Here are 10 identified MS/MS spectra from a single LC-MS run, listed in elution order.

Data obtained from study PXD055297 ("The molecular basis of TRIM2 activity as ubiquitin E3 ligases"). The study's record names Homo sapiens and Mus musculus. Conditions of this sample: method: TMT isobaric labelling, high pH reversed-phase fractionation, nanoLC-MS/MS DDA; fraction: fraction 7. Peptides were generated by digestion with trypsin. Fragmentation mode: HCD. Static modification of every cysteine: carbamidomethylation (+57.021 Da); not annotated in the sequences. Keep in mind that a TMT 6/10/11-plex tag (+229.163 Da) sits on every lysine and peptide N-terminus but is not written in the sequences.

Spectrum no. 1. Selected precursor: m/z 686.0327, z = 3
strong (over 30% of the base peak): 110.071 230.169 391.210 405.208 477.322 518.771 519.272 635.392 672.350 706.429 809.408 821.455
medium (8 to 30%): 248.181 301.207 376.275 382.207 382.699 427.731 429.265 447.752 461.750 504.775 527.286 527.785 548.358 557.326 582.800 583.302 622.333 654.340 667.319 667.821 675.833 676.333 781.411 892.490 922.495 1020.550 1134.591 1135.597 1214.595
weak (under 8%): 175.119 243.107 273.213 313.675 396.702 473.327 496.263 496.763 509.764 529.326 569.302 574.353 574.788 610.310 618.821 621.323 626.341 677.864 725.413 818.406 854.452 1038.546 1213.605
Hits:
1. AQQDHLNQADASATK (99%)
Mass error: +0.6 ppm
Share of listed intensity explained: 67%
Protein match: Protein Hook homolog 1 (Hook1, Q8BIL5)
Peak identities:
m/z 376.275: y1
m/z 477.322: y2
m/z 548.358: y3
m/z 635.392: y4
m/z 706.429: y5
m/z 821.455: y6
m/z 892.490: y7
m/z 1020.550: y8
m/z 1134.591: y9
m/z 301.207: b1
m/z 429.265: b2
m/z 557.326: b3
m/z 672.350: b4
m/z 809.408: b5
m/z 405.208: b5++
m/z 922.495: b6
m/z 461.750: b6++
m/z 518.771: b7++
m/z 582.800: b8++
m/z 675.833: b10++
m/z 654.340: b4-H2O
m/z 509.764: b7-H2O++
m/z 667.319: b10-NH3++
m/z 273.213: a1
m/z 529.326: a3
m/z 781.411: a5
m/z 243.107: int(NQ)
m/z 110.071: immonium H
m/z 230.169: whole tag
m/z 583.302: b8++ M+1
m/z 1135.597: y9 M+1

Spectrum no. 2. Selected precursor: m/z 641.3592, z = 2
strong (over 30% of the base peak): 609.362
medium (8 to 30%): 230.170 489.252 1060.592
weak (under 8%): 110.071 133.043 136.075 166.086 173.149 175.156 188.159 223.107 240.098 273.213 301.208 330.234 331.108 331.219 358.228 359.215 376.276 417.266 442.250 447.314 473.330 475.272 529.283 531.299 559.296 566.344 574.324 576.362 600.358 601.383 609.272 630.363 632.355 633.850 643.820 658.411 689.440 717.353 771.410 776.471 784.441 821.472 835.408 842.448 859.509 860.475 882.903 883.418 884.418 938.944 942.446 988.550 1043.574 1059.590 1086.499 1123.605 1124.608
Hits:
1. EM[Oxidation]SLEAK (90%)
Mass error: -1.0 ppm
Share of listed intensity explained: 58%
Peak identities:
m/z 376.276: y1
m/z 447.314: y2
m/z 576.362: y3
m/z 689.440: y4
m/z 776.471: y5
m/z 359.215: b1
m/z 835.408: b5
m/z 859.509: y6-CH4SO
m/z 442.250: b2-CH4SO
m/z 529.283: b3-CH4SO
m/z 771.410: b5-CH4SO
m/z 842.448: b6-CH4SO
m/z 331.219: a1
m/z 609.362: precursor-CH4SO++
m/z 632.355: precursor-H2O++
m/z 230.170: whole tag

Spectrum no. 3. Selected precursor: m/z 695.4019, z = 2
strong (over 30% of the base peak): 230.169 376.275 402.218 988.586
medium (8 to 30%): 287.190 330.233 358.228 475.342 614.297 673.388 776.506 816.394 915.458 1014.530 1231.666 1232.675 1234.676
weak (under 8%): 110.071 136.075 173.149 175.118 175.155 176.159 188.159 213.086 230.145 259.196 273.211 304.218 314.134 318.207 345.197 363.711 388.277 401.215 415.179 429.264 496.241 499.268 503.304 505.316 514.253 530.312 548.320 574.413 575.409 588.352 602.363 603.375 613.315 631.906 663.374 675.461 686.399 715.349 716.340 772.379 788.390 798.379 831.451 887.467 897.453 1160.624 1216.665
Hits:
1. GDPDTTVVK (99%)
Mass error: -1.8 ppm
Share of listed intensity explained: 69%
Protein match: DNA topoisomerase 2-beta (Top2b, Q64511)
Peak identities:
m/z 376.275: y1
m/z 475.342: y2
m/z 574.413: y3
m/z 675.461: y4
m/z 776.506: y5
m/z 988.586: y7
m/z 287.190: b1
m/z 402.218: b2
m/z 499.268: b3
m/z 614.297: b4
m/z 715.349: b5
m/z 816.394: b6
m/z 915.458: b7
m/z 1014.530: b8
m/z 798.379: b6-H2O
m/z 897.453: b7-H2O
m/z 259.196: a1
m/z 887.467: a7
m/z 686.399: precursor-H2O++
m/z 213.086: int(DP)
m/z 314.134: int(PDT)
m/z 415.179: int(PDTT)
m/z 514.253: int(PDTTV)
m/z 613.315: int(PDTTVV)
m/z 230.169: whole tag

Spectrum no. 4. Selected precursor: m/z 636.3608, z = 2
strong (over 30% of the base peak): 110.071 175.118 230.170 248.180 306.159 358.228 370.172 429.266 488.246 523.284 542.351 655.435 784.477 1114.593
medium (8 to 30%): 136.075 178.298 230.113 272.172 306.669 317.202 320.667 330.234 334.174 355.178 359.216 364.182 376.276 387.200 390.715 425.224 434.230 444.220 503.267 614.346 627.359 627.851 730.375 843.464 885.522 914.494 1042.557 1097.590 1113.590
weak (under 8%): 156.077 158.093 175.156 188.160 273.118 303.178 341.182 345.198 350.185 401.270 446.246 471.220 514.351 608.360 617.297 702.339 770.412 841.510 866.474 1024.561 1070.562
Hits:
1. QAILETPDR (99%)
Mass error: -1.1 ppm
Share of listed intensity explained: 52%
Peak identities:
m/z 175.118: y1
m/z 387.200: y3
m/z 488.246: y4
m/z 617.297: y5
m/z 730.375: y6
m/z 843.464: y7
m/z 914.494: y8
m/z 358.228: b1
m/z 429.266: b2
m/z 542.351: b3
m/z 655.435: b4
m/z 784.477: b5
m/z 885.522: b6
m/z 1097.590: b8
m/z 158.093: y1-NH3
m/z 273.118: y2-NH3
m/z 370.172: y3-NH3
m/z 471.220: y4-NH3
m/z 330.234: a1
m/z 401.270: a2
m/z 514.351: a3
m/z 627.359: precursor-H2O++
m/z 627.851: precursor-NH3++
m/z 230.170: whole tag

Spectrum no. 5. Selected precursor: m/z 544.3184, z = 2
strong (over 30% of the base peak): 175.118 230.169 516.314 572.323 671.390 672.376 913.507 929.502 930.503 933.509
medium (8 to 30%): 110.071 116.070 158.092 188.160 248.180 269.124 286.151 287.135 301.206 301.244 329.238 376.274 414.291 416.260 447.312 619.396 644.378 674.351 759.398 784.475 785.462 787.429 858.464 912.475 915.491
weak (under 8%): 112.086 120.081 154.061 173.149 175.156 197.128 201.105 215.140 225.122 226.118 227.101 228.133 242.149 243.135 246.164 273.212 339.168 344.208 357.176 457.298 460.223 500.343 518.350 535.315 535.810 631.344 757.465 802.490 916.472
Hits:
1. VQDVIER (98%)
Mass error: -1.3 ppm
Share of listed intensity explained: 41%
Peak identities:
m/z 175.118: y1
m/z 516.314: y4
m/z 631.344: y5
m/z 759.398: y6
m/z 329.238: b1
m/z 457.298: b2
m/z 572.323: b3
m/z 671.390: b4
m/z 784.475: b5
m/z 158.092: y1-NH3
m/z 286.151: y2-H2O
m/z 287.135: y2-NH3
m/z 301.244: a1
m/z 535.315: precursor-H2O++
m/z 535.810: precursor-NH3++
m/z 112.086: immonium R-NH3
m/z 230.169: whole tag

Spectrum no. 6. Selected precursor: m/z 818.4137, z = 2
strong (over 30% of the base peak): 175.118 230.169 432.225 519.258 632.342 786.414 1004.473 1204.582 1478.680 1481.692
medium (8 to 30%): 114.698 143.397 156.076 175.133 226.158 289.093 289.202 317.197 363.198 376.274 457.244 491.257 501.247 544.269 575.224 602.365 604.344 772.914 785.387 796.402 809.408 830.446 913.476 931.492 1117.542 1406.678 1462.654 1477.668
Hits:
1. SDSLPTTICQER (95%)
Mass error: -0.5 ppm
Share of listed intensity explained: 62%
Protein match: tRNA-dihydrouridine(20a/20b) synthase [NAD(P)+]-like (Dus4l, Q32M08)
Peak identities:
m/z 175.118: y1
m/z 1004.473: y8
m/z 1117.542: y9
m/z 1204.582: y10
m/z 317.197: b1
m/z 432.225: b2
m/z 519.258: b3
m/z 632.342: b4
m/z 830.446: b6
m/z 931.492: b7
m/z 575.224: y4-NH3
m/z 501.247: b3-H2O
m/z 913.476: b7-H2O
m/z 289.202: a1
m/z 491.257: a3
m/z 604.344: a4
m/z 809.408: precursor-H2O++
m/z 289.093: int(CQ)
m/z 230.169: whole tag

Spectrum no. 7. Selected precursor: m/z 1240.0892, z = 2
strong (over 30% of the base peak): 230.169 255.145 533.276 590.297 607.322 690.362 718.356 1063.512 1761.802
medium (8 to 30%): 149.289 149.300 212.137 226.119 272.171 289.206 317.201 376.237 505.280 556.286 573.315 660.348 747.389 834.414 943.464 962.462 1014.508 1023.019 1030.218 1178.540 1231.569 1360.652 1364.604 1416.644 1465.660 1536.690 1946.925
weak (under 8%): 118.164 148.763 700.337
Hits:
1. SSEGQPQATWDTGASSSGPFPR (99%)
Mass error: +1.0 ppm
Share of listed intensity explained: 88%
Protein match: SWI/SNF-related matrix-associated actin-dependent regulator of chromatin subfamily A-like protein 1 (Smarcal1, Q8BJL0)
Peak identities:
m/z 272.171: y2
m/z 573.315: y5
m/z 660.348: y6
m/z 747.389: y7
m/z 834.414: y8
m/z 962.462: y10
m/z 1063.512: y11
m/z 1178.540: y12
m/z 1364.604: y13
m/z 1465.660: y14
m/z 1536.690: y15
m/z 1761.802: y17
m/z 1946.925: y19
m/z 317.201: b1
m/z 533.276: b3
m/z 590.297: b4
m/z 718.356: b5
m/z 943.464: b7
m/z 1014.508: b8
m/z 1416.644: b11
m/z 255.145: y2-NH3
m/z 556.286: y5-NH3
m/z 700.337: b5-H2O
m/z 289.206: a1
m/z 376.237: a2
m/z 505.280: a3
m/z 690.362: a5
m/z 1231.569: precursor-NH3++
m/z 226.119: int(QP)
m/z 230.169: whole tag

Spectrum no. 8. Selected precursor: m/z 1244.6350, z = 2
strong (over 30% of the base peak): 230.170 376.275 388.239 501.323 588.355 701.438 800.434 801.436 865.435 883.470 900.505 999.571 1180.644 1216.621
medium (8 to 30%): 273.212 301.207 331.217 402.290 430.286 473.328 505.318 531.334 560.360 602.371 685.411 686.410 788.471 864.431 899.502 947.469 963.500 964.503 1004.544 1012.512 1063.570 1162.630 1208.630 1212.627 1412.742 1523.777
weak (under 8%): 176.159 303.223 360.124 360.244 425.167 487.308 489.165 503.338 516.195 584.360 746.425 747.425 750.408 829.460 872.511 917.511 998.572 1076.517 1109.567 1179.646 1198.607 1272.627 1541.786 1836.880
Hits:
1. ASLSPM[Oxidation]DEPVPDSESPVEK (98%)
Mass error: +3.9 ppm
Share of listed intensity explained: 53%
Protein match: Microtubule-associated protein 1B (Map1b, P14873)
Peak identities:
m/z 376.275: y1
m/z 505.318: y2
m/z 701.438: y4
m/z 788.471: y5
m/z 917.511: y6
m/z 1004.544: y7
m/z 1216.621: y9
m/z 1412.742: y11
m/z 1541.786: y12
m/z 301.207: b1
m/z 388.239: b2
m/z 501.323: b3
m/z 588.355: b4
m/z 685.411: b5
m/z 947.469: b7
m/z 1076.517: b8
m/z 1272.627: b10
m/z 487.308: y2-H2O
m/z 899.502: y6-H2O
m/z 1198.607: y9-H2O
m/z 1523.777: y12-H2O
m/z 883.470: b7-CH4SO
m/z 1012.512: b8-CH4SO
m/z 1109.567: b9-CH4SO
m/z 1208.630: b10-CH4SO
m/z 273.212: a1
m/z 360.244: a2
m/z 473.328: a3
m/z 560.360: a4
m/z 1212.627: precursor-CH4SO++
m/z 360.124: int(PM[Oxidation]D)
m/z 489.165: int(PM[Oxidation]DE)
m/z 516.195: int(PDSES)
m/z 230.170: whole tag

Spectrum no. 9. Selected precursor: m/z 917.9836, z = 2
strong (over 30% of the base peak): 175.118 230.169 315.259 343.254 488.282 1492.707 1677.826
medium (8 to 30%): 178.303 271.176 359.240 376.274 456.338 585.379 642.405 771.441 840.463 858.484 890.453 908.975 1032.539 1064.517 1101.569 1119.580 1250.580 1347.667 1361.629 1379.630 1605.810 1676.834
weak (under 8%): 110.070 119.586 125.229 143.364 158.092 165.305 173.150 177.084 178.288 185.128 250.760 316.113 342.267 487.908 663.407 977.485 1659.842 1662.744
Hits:
1. LLEGESSSSLDEAIR (99%)
Mass error: +0.2 ppm
Share of listed intensity explained: 80%
Protein match: Growth hormone-regulated TBC protein 1 (Grtp1, Q9D3N8)
Peak identities:
m/z 175.118: y1
m/z 359.240: y3
m/z 488.282: y4
m/z 890.453: y8
m/z 977.485: y9
m/z 1064.517: y10
m/z 1250.580: y12
m/z 1379.630: y13
m/z 1492.707: y14
m/z 343.254: b1
m/z 456.338: b2
m/z 585.379: b3
m/z 642.405: b4
m/z 771.441: b5
m/z 858.484: b6
m/z 1032.539: b8
m/z 1119.580: b9
m/z 1347.667: b11
m/z 158.092: y1-NH3
m/z 271.176: y2-NH3
m/z 1361.629: y13-H2O
m/z 840.463: b6-H2O
m/z 1101.569: b9-H2O
m/z 315.259: a1
m/z 908.975: precursor-H2O++
m/z 185.128: int(AI)
m/z 316.113: int(EGE)
m/z 230.169: whole tag

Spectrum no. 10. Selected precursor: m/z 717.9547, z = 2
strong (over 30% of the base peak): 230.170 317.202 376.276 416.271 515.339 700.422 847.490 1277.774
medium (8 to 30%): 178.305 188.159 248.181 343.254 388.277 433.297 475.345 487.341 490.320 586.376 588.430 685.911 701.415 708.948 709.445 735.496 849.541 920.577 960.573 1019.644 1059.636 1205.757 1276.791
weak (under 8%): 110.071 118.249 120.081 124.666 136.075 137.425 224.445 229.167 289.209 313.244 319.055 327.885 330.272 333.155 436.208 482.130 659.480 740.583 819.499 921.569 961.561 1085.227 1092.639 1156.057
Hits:
1. SVVANFIVK (99%)
Mass error: -4.4 ppm
Share of listed intensity explained: 70%
Peak identities:
m/z 376.276: y1
m/z 475.345: y2
m/z 588.430: y3
m/z 735.496: y4
m/z 849.541: y5
m/z 920.577: y6
m/z 1019.644: y7
m/z 317.202: b1
m/z 416.271: b2
m/z 515.339: b3
m/z 586.376: b4
m/z 700.422: b5
m/z 847.490: b6
m/z 960.573: b7
m/z 1059.636: b8
m/z 289.209: a1
m/z 388.277: a2
m/z 487.341: a3
m/z 708.948: precursor-H2O++
m/z 709.445: precursor-NH3++
m/z 333.155: int(ANF)
m/z 120.081: immonium F
m/z 230.170: whole tag